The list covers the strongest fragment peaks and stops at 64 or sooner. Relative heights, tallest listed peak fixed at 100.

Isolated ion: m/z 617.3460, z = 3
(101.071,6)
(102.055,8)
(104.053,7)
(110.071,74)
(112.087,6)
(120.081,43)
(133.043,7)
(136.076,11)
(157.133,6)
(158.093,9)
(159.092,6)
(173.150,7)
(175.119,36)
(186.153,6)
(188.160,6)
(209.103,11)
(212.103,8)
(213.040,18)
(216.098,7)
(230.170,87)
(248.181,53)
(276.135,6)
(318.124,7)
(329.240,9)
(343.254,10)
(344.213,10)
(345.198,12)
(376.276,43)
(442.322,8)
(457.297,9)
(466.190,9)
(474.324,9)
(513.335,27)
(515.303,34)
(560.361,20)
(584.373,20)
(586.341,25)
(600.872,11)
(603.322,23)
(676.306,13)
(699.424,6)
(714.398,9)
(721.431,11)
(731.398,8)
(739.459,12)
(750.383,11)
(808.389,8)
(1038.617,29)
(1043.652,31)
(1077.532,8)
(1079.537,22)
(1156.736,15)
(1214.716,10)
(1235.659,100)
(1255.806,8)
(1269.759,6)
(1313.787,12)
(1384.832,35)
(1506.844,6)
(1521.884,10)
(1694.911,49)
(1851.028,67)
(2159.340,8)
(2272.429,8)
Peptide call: (+229.16)-DILK(+229.16)DLVEMC(+57.02)R
Reliability: good
Competing matches: -
Mods: a TMT 6/10/11-plex tag on the N-terminus, a TMT 6/10/11-plex tag on K4 and carbamidomethylation on C10
Theoretical neutral mass: 1849.0207 Da
Error: -2.5 ppm
Share of listed intensity explained: 20%
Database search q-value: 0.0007
Protein match: Vacuolar protein sorting-associated protein 35 (VPS35, Q96QK1)
Protein's organism: Homo sapiens
Precursor neutral mass: 1849.016 Da
Stretches of unproven order: I2-D5, M9-C10
Fragment assignments: [(102.06, "imm. E"), (104.05, "imm. M"), (112.09, "imm. R-NH3"), (133.04, "imm. C(cam)"), (158.09, "y1-NH3"), (175.12, "y1"), (230.17, "intact tag"), (318.12, "y2-NH3"), (345.20, "b1"), (466.19, "y3"), (1043.65, "b5"), (1156.74, "b6"), (1255.81, "b7")]

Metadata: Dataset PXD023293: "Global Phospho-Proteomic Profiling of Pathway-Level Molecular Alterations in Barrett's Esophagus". Material from Homo sapiens was analysed. Recorded for this sample: material: esophageal biopsy; multiplexed: Barrett's esophagus, paired adjacent normal and non-Barrett's control biopsies. The protease used was trypsin. What were the spectra measured on? Q Exactive HF-X. Processing: isotope clusters collapsed and converted to charge 1; other peaks left as measured.